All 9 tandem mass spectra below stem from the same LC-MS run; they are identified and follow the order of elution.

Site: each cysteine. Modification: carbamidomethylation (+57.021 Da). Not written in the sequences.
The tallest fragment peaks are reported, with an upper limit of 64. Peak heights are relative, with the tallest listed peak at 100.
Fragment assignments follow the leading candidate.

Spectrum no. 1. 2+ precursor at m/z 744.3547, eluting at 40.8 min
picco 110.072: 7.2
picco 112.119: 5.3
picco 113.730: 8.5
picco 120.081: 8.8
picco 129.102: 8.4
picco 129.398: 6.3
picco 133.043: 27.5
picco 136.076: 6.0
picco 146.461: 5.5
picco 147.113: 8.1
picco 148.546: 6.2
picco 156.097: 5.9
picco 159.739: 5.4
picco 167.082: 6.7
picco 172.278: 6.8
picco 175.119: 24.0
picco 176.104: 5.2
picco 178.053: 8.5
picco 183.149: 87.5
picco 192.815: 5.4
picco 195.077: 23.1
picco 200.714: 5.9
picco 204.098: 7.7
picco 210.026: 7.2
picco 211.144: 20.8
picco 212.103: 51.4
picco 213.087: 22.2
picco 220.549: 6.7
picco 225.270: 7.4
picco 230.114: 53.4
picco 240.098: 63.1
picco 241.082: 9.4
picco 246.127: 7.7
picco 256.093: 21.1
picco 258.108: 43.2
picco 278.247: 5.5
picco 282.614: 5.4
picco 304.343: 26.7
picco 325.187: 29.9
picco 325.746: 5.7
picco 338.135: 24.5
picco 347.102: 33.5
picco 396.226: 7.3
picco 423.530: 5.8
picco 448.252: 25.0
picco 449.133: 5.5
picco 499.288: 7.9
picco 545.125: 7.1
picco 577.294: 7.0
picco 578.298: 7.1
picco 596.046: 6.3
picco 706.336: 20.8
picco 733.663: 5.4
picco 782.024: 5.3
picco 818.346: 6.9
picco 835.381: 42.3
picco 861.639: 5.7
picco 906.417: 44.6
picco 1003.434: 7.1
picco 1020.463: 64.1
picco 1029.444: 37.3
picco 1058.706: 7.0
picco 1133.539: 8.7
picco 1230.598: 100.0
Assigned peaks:
  175.119 y1
  183.149 internal PL-CO
  211.144 internal PL
  230.114 a2
  240.098 b2-H2O
  241.082 b2-NH3
  258.108 b2
  325.187 internal PLN
  338.135 b3-NH3
  396.226 internal PLNA
  448.252 y4
  577.294 y5
  706.336 y6
  818.346 y7-NH3
  835.381 y7
  906.417 y8
  1003.434 y9-NH3
  1020.463 y9
  1133.539 y10
  1230.598 y11
Putative peptide: QEPLNAEEESSVR - almost certain
Intensity explained: 59% | Backbone bonds with an ion: 9 of 12 | Observed mass: 1486.695 Da

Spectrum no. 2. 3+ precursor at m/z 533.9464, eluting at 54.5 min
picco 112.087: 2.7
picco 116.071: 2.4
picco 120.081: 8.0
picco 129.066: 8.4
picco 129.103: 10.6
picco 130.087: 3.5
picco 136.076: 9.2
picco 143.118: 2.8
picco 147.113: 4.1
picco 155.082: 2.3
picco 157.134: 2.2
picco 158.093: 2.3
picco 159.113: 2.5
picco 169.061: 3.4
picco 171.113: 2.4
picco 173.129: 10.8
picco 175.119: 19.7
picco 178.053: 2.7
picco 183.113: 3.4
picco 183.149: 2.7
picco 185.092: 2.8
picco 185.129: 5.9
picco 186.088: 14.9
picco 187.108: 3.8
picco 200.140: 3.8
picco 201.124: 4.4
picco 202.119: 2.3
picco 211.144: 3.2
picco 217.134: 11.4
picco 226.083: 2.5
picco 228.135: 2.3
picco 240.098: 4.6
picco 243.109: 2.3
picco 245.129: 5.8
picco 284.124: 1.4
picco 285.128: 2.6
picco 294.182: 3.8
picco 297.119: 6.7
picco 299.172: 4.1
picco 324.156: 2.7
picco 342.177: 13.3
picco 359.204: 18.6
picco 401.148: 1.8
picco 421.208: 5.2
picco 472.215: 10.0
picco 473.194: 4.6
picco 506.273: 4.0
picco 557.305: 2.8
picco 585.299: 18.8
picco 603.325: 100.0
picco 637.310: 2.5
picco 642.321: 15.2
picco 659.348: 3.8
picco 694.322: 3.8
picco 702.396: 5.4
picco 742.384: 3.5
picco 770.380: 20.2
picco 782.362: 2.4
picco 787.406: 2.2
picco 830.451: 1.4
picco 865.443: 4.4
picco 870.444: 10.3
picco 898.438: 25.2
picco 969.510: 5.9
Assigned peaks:
  112.087 imm. R-NH3
  120.081 imm. F
  143.118 internal LG-CO
  158.093 y1-NH3
  171.113 internal LG
  175.119 y1
  185.092 internal PS
  186.088 internal GQ
  200.140 internal QV-CO
  217.134 internal PF-CO
  228.135 internal QV
  245.129 internal PF
  299.172 internal LGQ
  342.177 y3-NH3
  359.204 y3
  472.215 b4
  506.273 y4
  557.305 a5
  585.299 b5
  603.325 y5
  642.321 b6
  702.396 y6
  742.384 a7
  770.380 b7
  830.451 y7
  870.444 a8
  898.438 b8
Putative peptide: ARDELGQQVPFPSR - almost certain
Intensity explained: 69% | Backbone bonds with an ion: 9 of 13 | Observed mass: 1598.817 Da

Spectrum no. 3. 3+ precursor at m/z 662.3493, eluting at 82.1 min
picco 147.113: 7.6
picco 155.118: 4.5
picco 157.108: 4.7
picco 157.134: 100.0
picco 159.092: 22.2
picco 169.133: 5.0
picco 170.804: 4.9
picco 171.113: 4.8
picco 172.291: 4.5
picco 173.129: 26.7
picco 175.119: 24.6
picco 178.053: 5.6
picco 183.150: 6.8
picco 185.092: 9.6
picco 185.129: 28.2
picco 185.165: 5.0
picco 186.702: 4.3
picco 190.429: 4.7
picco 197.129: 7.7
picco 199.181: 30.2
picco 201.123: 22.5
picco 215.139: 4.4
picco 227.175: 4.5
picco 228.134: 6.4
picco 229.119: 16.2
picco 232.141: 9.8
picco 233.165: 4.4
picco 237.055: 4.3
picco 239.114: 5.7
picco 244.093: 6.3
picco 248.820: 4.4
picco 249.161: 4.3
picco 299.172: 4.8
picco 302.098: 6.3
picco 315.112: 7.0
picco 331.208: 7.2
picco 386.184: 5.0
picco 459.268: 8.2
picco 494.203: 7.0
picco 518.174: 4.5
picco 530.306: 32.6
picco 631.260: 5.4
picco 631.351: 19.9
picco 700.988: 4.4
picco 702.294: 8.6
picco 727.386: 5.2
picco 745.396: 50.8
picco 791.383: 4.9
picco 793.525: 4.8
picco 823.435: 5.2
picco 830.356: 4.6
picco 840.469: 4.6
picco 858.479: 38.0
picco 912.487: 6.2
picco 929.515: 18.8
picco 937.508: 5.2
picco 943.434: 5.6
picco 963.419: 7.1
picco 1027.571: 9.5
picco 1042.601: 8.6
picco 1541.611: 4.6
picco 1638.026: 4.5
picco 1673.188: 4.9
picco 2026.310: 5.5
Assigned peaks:
  157.108 y1-H2O
  157.134 a2
  175.119 y1
  185.129 b2
  201.123 internal ID-CO
  228.134 internal LN
  229.119 internal ID
  232.141 y2
  299.172 internal ALN
  302.098 internal DGE
  331.208 y3
  459.268 y4
  530.306 y5
  631.351 y6
  702.294 b7
  727.386 y7-H2O
  745.396 y7
  840.469 y8-H2O
  858.479 y8
  912.487 y9-NH3
  929.515 y9
  943.434 b9
  1042.601 y10
Putative peptide: AIDGETDLQLALNTAQVGR - almost certain
Intensity explained: 60% | Backbone bonds with an ion: 12 of 18 | Observed mass: 1984.026 Da

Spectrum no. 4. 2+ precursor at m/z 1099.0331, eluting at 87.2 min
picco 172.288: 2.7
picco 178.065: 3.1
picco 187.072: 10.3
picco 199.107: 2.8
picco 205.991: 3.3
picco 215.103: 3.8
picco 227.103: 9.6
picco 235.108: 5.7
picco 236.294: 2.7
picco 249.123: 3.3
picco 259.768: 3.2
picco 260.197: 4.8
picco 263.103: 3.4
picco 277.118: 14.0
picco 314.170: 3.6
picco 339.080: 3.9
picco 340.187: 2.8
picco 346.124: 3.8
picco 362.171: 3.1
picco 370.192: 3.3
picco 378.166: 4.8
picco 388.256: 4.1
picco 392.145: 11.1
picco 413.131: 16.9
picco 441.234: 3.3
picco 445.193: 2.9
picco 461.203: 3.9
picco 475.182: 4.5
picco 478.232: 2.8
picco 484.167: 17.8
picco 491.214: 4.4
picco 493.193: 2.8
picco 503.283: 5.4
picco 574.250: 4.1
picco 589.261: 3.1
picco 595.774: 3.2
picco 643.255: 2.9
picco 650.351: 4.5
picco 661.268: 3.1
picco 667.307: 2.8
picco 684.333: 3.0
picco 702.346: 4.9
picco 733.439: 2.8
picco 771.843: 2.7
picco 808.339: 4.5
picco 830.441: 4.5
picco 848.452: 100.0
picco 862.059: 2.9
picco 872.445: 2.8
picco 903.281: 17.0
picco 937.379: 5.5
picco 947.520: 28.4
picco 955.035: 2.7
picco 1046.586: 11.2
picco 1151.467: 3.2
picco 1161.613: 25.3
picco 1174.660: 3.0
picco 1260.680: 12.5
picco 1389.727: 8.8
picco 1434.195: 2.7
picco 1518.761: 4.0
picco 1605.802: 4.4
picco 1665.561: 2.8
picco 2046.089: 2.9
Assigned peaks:
  199.107 internal PT
  215.103 b2
  235.108 internal DF-CO
  249.123 internal TF
  260.197 y2
  263.103 internal DF
  277.118 internal FE
  314.170 internal VDV
  346.124 internal SEE
  362.171 b3
  378.166 internal FET
  388.256 y3
  392.145 internal DFE
  445.193 internal SEEV
  461.203 internal PTFD
  491.214 b4
  493.193 internal DFET
  503.283 y4
  574.250 b5-H2O
  589.261 internal PTFDQ
  650.351 y5
  702.346 internal PTFDQL
  808.339 b7
  830.441 y7-H2O
  848.452 y7
  937.379 b8
  947.520 y8
  1046.586 y9
  1151.467 b10
  1161.613 y10
  1260.680 y11
  1389.727 y12
  1518.761 y13
  1605.802 y14
Putative peptide: VDFETSEEVDVVPTFDQLK - almost certain
Intensity explained: 68% | Backbone bonds with an ion: 15 of 18 | Observed mass: 2196.052 Da

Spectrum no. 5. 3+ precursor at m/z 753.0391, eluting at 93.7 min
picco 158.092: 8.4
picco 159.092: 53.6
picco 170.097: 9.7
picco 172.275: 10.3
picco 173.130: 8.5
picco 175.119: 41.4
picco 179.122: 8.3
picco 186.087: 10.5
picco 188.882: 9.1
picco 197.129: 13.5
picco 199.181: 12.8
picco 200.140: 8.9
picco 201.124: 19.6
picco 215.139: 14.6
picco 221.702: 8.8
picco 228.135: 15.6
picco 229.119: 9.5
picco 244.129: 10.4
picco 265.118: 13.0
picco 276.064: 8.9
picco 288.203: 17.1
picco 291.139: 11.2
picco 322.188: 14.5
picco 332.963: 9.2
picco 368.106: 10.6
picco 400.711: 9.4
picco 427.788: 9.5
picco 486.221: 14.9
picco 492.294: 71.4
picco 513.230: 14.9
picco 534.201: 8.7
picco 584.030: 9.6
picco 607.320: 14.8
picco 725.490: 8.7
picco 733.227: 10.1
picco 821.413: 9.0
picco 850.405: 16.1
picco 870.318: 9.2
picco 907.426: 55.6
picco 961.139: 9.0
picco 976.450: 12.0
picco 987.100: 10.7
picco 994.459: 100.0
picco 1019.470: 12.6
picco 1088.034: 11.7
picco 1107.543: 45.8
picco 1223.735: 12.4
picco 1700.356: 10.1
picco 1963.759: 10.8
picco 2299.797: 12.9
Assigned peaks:
  158.092 y1-NH3
  173.130 internal IS-CO
  175.119 y1
  197.129 internal LT-H2O
  201.124 internal IS
  215.139 internal LT
  244.129 b3
  265.118 internal TY
  322.188 y2
  492.294 y4
  513.230 b6-H2O
  607.320 y5
  850.405 y7
  907.426 y8
  976.450 y9-H2O
  994.459 y9
  1019.470 b10-H2O
  1107.543 y10
Putative peptide: AATSEALTYEIISGNEDGLFR - highly likely
Intensity explained: 56% | Backbone bonds with an ion: 9 of 20 | Observed mass: 2256.095 Da

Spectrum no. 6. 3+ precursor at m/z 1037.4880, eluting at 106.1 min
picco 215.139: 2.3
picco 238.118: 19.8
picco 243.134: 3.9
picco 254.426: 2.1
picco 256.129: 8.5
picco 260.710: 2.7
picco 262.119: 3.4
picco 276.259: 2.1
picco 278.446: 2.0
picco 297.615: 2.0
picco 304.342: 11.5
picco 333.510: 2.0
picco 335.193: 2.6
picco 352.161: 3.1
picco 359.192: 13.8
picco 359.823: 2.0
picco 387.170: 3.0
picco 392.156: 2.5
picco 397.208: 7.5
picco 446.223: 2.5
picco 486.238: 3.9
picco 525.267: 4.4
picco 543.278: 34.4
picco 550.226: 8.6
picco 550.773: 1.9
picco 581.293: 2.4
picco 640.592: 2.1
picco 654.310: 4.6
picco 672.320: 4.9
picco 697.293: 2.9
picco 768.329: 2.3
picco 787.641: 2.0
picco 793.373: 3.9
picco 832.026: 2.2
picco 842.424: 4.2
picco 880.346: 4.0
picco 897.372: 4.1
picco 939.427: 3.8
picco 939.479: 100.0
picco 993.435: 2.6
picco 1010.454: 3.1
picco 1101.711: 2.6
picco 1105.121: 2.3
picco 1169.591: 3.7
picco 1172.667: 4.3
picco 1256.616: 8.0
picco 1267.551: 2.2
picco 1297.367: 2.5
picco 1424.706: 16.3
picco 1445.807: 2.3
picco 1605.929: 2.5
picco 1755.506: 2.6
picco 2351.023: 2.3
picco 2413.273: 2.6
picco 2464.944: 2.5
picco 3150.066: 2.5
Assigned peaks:
  215.139 internal EI-CO
  238.118 internal PAS-H2O
  243.134 internal EI
  256.129 internal PAS
  262.119 internal FN
  359.192 y3
  387.170 internal PASM
  397.208 internal PGIE
  446.223 y4
  486.238 internal PASMV
  525.267 y5-H2O
  543.278 y5
  550.226 b5
  581.293 internal PGIEPS
  654.310 y6-H2O
  672.320 y6
  697.293 b6
  768.329 b7
  842.424 y8
  880.346 b8-NH3
  897.372 b8
  939.479 y9
  993.435 b9-NH3
  1010.454 b9
  1169.591 y11
  1256.616 y12
  1267.551 b11
  1424.706 y14
Putative peptide: NASNYFAEIEQSAFNPASMVPGIEPSPDK - almost certain
Intensity explained: 78% | Backbone bonds with an ion: 15 of 28 | Observed mass: 3109.442 Da

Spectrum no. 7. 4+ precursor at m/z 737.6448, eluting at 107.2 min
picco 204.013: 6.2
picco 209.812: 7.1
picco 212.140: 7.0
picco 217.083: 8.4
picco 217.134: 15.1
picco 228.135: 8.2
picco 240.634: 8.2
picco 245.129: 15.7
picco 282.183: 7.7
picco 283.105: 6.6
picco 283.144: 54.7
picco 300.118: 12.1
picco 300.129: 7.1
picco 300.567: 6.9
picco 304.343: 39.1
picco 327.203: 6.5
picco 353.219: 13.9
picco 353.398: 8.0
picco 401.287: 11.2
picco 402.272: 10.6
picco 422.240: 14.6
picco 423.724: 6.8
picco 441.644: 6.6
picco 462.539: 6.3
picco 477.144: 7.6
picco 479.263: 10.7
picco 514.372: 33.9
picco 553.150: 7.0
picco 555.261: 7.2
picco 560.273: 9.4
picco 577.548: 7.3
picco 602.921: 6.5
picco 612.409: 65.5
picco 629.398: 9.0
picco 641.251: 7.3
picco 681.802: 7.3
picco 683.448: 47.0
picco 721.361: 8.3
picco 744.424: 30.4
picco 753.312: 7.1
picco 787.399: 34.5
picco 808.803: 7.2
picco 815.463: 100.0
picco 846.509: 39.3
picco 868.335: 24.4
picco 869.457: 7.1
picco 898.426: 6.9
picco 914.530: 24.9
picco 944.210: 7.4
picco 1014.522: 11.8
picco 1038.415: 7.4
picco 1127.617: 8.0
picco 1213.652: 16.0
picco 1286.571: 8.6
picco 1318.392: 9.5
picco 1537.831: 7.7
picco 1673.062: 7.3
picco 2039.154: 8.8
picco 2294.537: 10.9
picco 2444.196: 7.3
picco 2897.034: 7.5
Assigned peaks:
  228.135 internal AGV
  300.118 b3
  300.129 internal GNQ
  327.203 internal QVV
  401.287 y3
  422.240 internal PPAGV
  479.263 internal PPAGVG
  514.372 y4
  560.273 b5
  629.398 y5
  744.424 y6
  787.399 b7
  815.463 y7
  914.530 y8
  1014.522 b9
  1127.617 b10
  1213.652 y11
  1537.831 y15
Putative peptide: SPDLFQVVQLEGPPAGVGNQVADDILIR - highly likely
Intensity explained: 38% | Backbone bonds with an ion: 13 of 27 | Observed mass: 2946.550 Da

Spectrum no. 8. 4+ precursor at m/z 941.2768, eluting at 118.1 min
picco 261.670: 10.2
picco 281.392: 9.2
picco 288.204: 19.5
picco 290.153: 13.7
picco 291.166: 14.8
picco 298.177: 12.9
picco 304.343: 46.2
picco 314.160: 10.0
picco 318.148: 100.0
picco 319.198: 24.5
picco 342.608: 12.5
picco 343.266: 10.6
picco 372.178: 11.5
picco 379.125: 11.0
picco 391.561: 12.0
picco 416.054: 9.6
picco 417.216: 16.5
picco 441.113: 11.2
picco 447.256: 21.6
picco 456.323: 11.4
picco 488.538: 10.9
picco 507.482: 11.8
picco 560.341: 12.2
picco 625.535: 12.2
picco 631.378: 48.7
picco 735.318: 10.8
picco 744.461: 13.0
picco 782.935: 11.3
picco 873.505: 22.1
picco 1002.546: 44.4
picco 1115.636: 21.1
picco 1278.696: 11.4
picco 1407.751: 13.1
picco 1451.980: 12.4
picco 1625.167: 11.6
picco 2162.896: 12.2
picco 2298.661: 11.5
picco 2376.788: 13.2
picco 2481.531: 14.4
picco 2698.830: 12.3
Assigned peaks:
  290.153 a3
  318.148 b3
  319.198 y3
  372.178 internal LEE
  417.216 b4
  447.256 y4
  560.341 y5
  631.378 y6
  744.461 y7
  873.505 y8
  1002.546 y9
  1115.636 y10
  1278.696 y11
Putative peptide: M(ox)GLVDGLVKPLGPGLKPPLENTLQYLEEIAIQTAK - highly likely
Intensity explained: 50% | Backbone bonds with an ion: 11 of 34 | Observed mass: 3761.078 Da

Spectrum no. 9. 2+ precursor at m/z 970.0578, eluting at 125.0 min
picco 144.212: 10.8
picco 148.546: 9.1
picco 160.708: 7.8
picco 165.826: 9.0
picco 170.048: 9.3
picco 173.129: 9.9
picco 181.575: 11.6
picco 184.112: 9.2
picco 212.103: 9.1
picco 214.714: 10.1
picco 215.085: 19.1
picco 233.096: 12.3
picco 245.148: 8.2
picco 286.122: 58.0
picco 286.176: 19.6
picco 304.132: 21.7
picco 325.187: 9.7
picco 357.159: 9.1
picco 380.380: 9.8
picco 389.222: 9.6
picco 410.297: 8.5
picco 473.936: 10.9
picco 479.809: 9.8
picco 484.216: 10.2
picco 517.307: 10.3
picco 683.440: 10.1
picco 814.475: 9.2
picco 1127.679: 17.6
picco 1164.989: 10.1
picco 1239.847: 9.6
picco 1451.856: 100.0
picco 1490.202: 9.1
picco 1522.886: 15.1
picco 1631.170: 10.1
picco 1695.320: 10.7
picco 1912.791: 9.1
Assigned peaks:
  212.103 internal PN
  215.085 b2-H2O
  233.096 b2
  286.122 b3-H2O
  286.176 internal TAI
  304.132 b3
  325.187 internal PNL
  814.475 y8
  1127.679 y11
  1451.856 y14
  1522.886 y15
Putative peptide: MTAIAPNLTVLIGELVGAR - highly likely
Intensity explained: 55% | Backbone bonds with an ion: 6 of 18 | Observed mass: 1938.101 Da

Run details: For digestion, trypsin was used. The data come from Q Exactive.